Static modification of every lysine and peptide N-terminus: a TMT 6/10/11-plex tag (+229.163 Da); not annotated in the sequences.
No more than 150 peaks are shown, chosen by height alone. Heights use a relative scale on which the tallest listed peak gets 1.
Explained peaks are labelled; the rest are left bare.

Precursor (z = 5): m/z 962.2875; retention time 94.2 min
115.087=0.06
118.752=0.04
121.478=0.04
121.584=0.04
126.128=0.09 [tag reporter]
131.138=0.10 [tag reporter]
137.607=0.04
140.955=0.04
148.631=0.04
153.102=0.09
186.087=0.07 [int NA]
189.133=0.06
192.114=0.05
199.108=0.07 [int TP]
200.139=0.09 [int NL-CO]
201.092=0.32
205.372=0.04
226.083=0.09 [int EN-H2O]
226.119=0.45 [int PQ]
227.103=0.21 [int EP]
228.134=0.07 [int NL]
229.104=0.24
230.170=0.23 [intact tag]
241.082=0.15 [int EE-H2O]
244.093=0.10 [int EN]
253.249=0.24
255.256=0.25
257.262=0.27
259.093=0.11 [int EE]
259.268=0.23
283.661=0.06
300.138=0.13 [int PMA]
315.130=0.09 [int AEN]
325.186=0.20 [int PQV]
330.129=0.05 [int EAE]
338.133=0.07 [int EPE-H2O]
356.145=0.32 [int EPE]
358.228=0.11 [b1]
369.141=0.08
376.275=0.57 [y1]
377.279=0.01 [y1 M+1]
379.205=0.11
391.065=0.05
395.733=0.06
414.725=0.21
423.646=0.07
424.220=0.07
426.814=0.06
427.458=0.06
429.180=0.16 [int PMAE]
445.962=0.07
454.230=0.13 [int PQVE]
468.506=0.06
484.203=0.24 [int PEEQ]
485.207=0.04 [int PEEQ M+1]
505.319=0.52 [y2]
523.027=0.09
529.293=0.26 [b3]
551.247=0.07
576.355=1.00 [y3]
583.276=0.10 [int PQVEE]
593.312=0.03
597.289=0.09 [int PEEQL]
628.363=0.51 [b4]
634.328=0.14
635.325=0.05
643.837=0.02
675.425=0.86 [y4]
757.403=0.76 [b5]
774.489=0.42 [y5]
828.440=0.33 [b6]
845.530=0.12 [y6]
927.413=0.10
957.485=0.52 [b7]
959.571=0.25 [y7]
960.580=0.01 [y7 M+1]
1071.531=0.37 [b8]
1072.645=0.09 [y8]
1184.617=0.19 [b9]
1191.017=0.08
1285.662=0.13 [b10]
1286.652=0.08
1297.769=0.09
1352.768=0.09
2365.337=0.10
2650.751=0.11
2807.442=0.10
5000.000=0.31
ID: QGNVEAENLTVENPQVEETPMAEPEEQLAEEALNAVVAEK - high
PTMs: only the fixed ones
Formula: C199[13C]8H334N50[15N]2O76S
Error: +4.4 ppm
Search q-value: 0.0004
Protein: MBD domain-containing protein (KIW84_077030, A0A9D5A341)
Species: Pisum sativum
Measured neutral mass: 4806.401 Da
Residues the ladder does not order: G2-N3, V11-A32

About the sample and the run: The sample is from Lathyrus oleraceus subsp. oleraceus. Recorded for this sample: material: seed protein isolate. The digesting enzyme was trypsin. The mass spectrometer used for acquisition was Q Exactive.